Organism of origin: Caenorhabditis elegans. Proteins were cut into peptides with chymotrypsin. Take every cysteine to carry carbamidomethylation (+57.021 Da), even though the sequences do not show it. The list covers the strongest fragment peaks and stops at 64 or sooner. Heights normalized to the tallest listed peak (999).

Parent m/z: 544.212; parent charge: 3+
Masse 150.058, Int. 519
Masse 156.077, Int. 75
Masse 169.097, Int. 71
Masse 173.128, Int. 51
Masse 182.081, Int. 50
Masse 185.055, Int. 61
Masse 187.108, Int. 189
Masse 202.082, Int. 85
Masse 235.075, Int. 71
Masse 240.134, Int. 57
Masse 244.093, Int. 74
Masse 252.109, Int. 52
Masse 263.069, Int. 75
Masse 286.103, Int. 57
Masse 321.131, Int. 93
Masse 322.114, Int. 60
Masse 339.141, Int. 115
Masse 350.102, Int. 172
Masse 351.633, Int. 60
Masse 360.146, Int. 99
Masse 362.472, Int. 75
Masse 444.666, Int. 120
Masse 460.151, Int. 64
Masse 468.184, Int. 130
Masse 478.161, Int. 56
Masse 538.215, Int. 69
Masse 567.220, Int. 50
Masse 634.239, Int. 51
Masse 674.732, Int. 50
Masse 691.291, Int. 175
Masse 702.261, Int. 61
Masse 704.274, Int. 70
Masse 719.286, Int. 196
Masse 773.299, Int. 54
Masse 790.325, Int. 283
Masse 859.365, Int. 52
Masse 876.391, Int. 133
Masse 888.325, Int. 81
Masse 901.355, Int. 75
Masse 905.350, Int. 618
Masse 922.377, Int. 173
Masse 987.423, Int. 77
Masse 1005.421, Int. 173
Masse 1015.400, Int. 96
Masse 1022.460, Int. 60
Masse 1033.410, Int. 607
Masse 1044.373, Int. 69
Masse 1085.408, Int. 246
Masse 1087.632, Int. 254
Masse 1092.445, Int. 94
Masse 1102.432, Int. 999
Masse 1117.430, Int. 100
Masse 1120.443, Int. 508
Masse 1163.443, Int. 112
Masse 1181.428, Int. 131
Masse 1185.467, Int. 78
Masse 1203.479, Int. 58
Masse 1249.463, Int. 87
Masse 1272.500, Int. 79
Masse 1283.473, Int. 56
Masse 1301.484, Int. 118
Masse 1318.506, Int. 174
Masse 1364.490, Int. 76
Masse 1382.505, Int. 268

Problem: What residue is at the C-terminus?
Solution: M, methionine.

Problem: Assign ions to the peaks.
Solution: 150.058: y1, 1163.443: y10, 202.082: b2, 339.141: b3, 468.184: b4, 719.286: b6, 360.146: b6++, 790.325: b7, 905.350: b8, 1033.410: b9, 1120.443: b10, 634.239: b11++, 1382.505: b12, 185.055: b2-NH3, 321.131: b3-H2O, 322.114: b3-NH3, 702.261: b6-NH3, 351.633: b6-NH3++, 773.299: b7-NH3, 888.325: b8-NH3, 444.666: b8-NH3++, 1015.400: b9-H2O, 1102.432: b10-H2O, 1203.479: b11-CH4SO, 1249.463: b11-H2O, 1318.506: b12-CH4SO, 1364.490: b12-H2O, 691.291: a6, 1092.445: a10, 235.075: int. SM(ox), 244.093: int. EN, 252.109: int. NH, 263.069: int. M(ox)D, 350.102: int. SM(ox)D, 478.161: int. DQSM(ox)

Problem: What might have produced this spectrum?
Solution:
1. SNHENHADQSM(ox)DVM [99%]

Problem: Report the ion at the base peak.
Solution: At m/z 1102.432 the ion is b10-H2O, which denotes the first 10 residues (SNHENHADQS), charge 1+ after loss of water.

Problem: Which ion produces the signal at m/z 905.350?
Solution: m/z 905.350, ion b8, the first 8 residues (SNHENHAD), charge 1+.

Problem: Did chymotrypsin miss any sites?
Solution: The peptide contains none.